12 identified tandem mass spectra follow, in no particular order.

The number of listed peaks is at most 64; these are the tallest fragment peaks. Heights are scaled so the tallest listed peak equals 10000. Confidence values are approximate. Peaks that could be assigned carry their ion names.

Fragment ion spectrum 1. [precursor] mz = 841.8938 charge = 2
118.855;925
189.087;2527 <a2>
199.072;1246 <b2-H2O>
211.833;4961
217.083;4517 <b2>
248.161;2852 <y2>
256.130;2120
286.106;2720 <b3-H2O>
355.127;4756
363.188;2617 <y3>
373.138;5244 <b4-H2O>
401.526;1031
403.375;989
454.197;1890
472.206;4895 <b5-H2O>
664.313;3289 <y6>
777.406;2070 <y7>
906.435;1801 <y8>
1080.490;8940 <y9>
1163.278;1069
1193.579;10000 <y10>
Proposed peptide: DTSSVLC[+71.0371]ELTAEDTK
Certainty: 0.90
Could also be: none
Source protein: Surfactin synthase subunit 2 (srfAB, Q04747) | Position in protein: 3336-3350

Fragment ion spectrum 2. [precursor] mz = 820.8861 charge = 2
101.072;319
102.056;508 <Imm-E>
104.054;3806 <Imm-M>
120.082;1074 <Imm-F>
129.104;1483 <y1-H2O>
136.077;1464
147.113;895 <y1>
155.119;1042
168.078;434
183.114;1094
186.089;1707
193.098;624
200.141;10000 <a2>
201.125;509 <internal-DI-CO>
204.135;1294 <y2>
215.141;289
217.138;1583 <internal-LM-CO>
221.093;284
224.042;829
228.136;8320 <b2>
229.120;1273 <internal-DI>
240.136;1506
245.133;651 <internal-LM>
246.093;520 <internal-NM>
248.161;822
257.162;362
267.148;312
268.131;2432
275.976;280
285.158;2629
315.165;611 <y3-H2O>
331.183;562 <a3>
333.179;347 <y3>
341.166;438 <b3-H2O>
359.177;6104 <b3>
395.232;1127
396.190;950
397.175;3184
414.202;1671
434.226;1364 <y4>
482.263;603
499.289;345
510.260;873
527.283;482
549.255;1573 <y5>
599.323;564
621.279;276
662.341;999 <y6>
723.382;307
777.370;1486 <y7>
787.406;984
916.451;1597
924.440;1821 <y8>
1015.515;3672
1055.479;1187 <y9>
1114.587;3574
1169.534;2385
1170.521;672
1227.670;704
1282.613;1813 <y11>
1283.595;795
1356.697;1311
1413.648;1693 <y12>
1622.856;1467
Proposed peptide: NLMLNMFDIDTEGK
Certainty: 0.99
Could also be: none
Theoretical neutral mass: 1639.7586 Da | Share of listed intensity explained: 54% | Bonds covered: 11 of 13 | Source protein: Probable NADH-dependent butanol dehydrogenase 2 (yugK, O05240) | Position in protein: 306-319

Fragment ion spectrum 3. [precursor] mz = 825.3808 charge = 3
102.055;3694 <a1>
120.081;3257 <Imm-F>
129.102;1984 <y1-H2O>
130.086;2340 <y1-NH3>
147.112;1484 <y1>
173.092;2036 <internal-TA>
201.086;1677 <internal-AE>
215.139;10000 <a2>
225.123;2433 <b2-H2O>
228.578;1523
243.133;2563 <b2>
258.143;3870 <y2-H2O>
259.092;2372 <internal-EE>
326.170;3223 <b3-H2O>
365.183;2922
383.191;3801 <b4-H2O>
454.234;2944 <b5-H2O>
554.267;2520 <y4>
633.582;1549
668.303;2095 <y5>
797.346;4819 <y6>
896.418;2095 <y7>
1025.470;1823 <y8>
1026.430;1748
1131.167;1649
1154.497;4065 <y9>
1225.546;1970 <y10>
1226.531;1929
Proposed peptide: ELTGAGFEELTTAEEVENFMEK
Certainty: 0.90
Could also be: none
Theoretical neutral mass: 2473.1207 Da | Share of listed intensity explained: 86% | Bonds covered: 9 of 21 | Source protein: Bacilliredoxin BrxA (brxA, P54170) | Position in protein: 19-40

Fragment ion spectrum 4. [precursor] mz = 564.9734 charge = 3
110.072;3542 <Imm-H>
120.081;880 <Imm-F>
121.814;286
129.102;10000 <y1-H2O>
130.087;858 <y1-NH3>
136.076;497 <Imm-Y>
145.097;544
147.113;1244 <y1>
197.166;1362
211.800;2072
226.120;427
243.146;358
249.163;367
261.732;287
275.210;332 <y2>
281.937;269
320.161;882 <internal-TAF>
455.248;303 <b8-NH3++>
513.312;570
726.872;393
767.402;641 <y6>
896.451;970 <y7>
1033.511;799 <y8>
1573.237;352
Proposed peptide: KLTAFVHEYSQNKK
Certainty: 0.90
Could also be: none
Theoretical neutral mass: 1691.8995 Da | Share of listed intensity explained: 74% | Bonds covered: 5 of 13 | Source protein: Uroporphyrinogen decarboxylase (hemE, P32395) | Position in protein: 335-348

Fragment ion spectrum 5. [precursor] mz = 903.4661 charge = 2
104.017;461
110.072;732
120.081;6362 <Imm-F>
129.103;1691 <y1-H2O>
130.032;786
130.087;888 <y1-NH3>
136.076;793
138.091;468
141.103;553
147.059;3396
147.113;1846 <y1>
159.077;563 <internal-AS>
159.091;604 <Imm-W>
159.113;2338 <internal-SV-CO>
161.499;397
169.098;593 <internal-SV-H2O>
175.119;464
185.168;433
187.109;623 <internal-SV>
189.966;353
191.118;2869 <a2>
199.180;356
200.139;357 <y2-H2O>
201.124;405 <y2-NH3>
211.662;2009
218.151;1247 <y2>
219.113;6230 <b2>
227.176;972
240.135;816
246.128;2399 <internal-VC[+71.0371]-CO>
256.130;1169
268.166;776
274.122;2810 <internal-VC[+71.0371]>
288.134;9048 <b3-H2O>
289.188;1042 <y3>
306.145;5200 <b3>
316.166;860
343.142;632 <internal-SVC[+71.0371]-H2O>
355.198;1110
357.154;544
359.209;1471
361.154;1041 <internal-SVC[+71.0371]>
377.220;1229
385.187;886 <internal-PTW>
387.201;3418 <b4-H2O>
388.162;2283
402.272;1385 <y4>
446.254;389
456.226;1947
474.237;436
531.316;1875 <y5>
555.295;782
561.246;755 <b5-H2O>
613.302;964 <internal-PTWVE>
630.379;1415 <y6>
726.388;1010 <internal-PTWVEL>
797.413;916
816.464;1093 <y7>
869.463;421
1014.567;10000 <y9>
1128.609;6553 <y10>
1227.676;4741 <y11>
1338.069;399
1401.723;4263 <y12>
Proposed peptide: FASVC[+71.0371]VNPTWVELAAK
Certainty: 0.90
Could also be: none
Source protein: Deoxyribose-phosphate aldolase (deoC, P39121) | Position in protein: 33-48

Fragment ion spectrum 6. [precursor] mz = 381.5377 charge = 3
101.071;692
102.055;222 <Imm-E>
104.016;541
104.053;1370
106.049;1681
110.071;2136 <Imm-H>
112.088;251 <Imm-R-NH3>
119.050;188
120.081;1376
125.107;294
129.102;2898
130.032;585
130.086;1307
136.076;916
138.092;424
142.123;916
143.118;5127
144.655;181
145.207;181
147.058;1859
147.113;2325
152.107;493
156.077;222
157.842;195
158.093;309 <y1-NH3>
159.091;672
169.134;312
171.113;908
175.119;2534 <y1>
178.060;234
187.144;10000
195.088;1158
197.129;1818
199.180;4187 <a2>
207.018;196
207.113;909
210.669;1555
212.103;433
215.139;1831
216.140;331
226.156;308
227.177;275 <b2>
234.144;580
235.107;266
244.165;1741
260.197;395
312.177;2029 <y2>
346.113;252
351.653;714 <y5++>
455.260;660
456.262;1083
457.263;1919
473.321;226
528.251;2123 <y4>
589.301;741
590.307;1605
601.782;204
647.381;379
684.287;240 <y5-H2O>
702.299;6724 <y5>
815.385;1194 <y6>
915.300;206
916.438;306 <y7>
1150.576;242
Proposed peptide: ILTIC[+71.0371]SEHR
Certainty: 0.90
Could also be: none
Source protein: Glycolate oxidase subunit GlcD (glcD, P94535) | Position in protein: 56-64

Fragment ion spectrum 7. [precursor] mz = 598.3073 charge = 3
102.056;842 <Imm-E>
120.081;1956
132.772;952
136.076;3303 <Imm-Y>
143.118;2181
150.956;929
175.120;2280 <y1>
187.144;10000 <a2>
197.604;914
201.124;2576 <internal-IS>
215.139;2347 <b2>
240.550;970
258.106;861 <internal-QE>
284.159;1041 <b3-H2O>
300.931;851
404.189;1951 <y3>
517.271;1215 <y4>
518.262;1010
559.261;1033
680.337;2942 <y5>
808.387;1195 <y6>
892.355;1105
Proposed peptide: TISIIQEAEQYINDR
Certainty: 0.90
Could also be: none
Theoretical neutral mass: 1791.9003 Da | Share of listed intensity explained: 72% | Bonds covered: 6 of 14 | Source protein: Uncharacterized oxidoreductase YuxG (yuxG, P40747) | Position in protein: 208-222

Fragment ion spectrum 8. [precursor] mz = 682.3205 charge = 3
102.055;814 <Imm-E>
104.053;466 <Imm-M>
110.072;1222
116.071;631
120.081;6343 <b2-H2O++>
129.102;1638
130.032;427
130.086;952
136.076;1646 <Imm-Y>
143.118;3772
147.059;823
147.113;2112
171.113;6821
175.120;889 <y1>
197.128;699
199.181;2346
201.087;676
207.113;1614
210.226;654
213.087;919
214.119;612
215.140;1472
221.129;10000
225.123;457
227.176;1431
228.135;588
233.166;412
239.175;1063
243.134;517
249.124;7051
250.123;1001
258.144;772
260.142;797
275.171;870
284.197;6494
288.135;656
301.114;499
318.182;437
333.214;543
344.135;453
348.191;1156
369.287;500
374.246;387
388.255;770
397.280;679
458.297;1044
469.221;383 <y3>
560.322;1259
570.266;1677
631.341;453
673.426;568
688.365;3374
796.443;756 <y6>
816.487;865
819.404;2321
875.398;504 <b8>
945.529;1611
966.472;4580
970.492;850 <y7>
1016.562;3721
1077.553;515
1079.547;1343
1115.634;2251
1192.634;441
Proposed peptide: KQDAMSVDAEC[+71.0371]ILTYMR
Certainty: 0.90
Could also be: none
Source protein: Uncharacterized protein YitL (yitL, O06747) | Position in protein: 230-246

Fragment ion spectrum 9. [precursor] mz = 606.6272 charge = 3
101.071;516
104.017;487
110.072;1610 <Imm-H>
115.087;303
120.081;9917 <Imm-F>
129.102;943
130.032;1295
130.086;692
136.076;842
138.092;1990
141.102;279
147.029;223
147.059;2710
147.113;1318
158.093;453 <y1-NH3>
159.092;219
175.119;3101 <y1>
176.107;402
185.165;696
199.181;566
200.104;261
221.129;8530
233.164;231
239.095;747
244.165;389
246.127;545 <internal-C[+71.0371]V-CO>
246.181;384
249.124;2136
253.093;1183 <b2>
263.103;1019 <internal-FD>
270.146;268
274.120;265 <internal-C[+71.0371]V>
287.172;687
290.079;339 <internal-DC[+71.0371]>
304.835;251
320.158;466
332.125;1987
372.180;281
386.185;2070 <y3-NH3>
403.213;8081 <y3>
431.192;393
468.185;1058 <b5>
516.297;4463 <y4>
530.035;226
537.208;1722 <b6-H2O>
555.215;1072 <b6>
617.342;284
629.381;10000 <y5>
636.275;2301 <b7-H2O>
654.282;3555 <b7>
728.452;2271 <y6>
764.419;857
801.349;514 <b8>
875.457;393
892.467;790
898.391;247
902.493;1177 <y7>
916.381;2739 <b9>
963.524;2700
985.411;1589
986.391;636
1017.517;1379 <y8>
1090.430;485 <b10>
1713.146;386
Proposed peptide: HDSGASVFDC[+71.0371]VLIPMR
Certainty: 0.90
Could also be: none
Source protein: Phosphoserine phosphatase RsbP (rsbP, O07014) | Position in protein: 95-110

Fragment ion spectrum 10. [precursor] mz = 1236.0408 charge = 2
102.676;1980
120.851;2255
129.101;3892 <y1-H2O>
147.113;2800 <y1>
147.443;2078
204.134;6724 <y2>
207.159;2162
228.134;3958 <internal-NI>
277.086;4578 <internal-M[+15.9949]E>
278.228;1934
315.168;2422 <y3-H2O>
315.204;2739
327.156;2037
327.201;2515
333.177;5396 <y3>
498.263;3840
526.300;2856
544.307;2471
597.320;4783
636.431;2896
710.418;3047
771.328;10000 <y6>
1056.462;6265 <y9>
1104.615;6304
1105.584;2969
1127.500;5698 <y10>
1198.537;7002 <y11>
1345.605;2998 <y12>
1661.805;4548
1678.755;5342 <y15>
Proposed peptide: STM[+15.9949]ETNIEGFFAAGDIC[+71.0371]TYEGK
Certainty: 0.90
Could also be: none
Source protein: Ferredoxin--NADP reductase 2 (yumC, O05268) | Position in protein: 271-292

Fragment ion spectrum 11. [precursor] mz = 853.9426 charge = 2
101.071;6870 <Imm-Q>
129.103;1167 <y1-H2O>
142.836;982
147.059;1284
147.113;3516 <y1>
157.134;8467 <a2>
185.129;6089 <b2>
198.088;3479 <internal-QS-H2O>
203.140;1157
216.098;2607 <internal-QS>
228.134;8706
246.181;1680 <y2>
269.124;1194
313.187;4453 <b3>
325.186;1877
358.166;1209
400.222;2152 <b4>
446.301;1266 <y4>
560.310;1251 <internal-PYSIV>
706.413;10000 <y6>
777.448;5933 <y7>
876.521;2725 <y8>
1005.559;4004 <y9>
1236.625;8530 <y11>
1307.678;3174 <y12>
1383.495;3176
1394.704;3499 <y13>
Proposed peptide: AIQSAGC[+71.0371]EVAPYSIVK
Certainty: 0.90
Could also be: none
Source protein: N5-carboxyaminoimidazole ribonucleotide synthase (purK, P12045) | Position in protein: 114-129

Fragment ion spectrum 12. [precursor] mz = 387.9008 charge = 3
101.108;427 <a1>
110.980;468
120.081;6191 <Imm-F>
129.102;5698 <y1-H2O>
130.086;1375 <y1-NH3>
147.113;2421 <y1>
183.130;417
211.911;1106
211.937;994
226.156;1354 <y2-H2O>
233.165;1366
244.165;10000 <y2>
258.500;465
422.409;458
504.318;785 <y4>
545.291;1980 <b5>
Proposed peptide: KITSDIFIPK
Certainty: 0.90
Could also be: none
Theoretical neutral mass: 1160.6805 Da | Share of listed intensity explained: 85% | Bonds covered: 4 of 9 | Source protein: Ribonuclease R (rnr, O32231) | Position in protein: 159-168

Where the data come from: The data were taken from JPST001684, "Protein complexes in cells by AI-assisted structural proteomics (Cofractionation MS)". The sample is from Bacillus subtilis subsp. subtilis str. 168. Proteolysis: trypsin. Acquisition was done on Q Exactive.